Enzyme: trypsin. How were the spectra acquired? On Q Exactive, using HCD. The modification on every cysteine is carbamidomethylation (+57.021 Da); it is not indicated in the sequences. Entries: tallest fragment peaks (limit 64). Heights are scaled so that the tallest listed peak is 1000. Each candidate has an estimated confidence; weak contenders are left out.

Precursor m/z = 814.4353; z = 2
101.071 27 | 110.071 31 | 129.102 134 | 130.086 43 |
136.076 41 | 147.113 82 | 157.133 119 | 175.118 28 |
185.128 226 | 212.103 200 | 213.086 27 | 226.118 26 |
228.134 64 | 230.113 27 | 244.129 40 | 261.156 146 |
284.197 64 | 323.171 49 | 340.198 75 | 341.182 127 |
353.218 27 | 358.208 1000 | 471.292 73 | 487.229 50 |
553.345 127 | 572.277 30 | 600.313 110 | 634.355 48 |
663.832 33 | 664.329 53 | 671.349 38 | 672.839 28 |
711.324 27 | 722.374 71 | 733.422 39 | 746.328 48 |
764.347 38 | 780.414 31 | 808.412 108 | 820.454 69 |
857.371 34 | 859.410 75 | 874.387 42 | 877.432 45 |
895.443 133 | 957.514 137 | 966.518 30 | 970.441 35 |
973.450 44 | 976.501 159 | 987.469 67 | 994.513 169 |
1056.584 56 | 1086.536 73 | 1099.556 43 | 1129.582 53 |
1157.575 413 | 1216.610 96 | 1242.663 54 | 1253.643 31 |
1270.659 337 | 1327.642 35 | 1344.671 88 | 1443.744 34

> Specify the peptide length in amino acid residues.
The peptide has 14 residues.

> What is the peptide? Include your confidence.
* ALVQCVHSVYIPNK - 99%

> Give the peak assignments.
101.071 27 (imm Q) | 110.071 31 (imm H) | 129.102 134 (y1-H2O) | 130.086 43 (y1-NH3) |
136.076 41 (imm Y) | 147.113 82 (y1) | 157.133 119 (a2) | 175.118 28 (n/a) |
185.128 226 (b2) | 212.103 200 (internal PN) | 213.086 27 (n/a) | 226.118 26 (n/a) |
228.134 64 (internal VQ) | 230.113 27 (n/a) | 244.129 40 (y2-NH3) | 261.156 146 (y2) |
284.197 64 (b3) | 323.171 49 (n/a) | 340.198 75 (y3-H2O) | 341.182 127 (y3-NH3) |
353.218 27 (n/a) | 358.208 1000 (y3) | 471.292 73 (y4) | 487.229 50 (internal VQCV) |
553.345 127 (n/a) | 572.277 30 (n/a) | 600.313 110 (n/a) | 634.355 48 (y5) |
663.832 33 (y11-H2O++) | 664.329 53 (y11-NH3++) | 671.349 38 (b6) | 672.839 28 (y11++) |
711.324 27 (n/a) | 722.374 71 (y12++) | 733.422 39 (y6) | 746.328 48 (n/a) |
764.347 38 (n/a) | 780.414 31 (a7) | 808.412 108 (b7) | 820.454 69 (y7) |
857.371 34 (n/a) | 859.410 75 (n/a) | 874.387 42 (n/a) | 877.432 45 (b8-H2O) |
895.443 133 (b8) | 957.514 137 (y8) | 966.518 30 (a9) | 970.441 35 (n/a) |
973.450 44 (n/a) | 976.501 159 (b9-H2O) | 987.469 67 (n/a) | 994.513 169 (b9) |
1056.584 56 (y9) | 1086.536 73 (n/a) | 1099.556 43 (n/a) | 1129.582 53 (a10) |
1157.575 413 (b10) | 1216.610 96 (y10) | 1242.663 54 (a11) | 1253.643 31 (b11-NH3) |
1270.659 337 (b11) | 1327.642 35 (y11-NH3) | 1344.671 88 (y11) | 1443.744 34 (y12)

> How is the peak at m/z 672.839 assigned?
The ion observed at m/z 672.839 is y11++. It represents the last 11 residues (QCVHSVYIPNK), charge 2+.

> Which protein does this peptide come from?
Spermatogenesis-associated protein 20 (SPATA20, Q8TB22), residues 717 to 730.

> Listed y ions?
y1, y2, y3, y4, y5, y6, y7, y8, y9, y10, y11 and y12.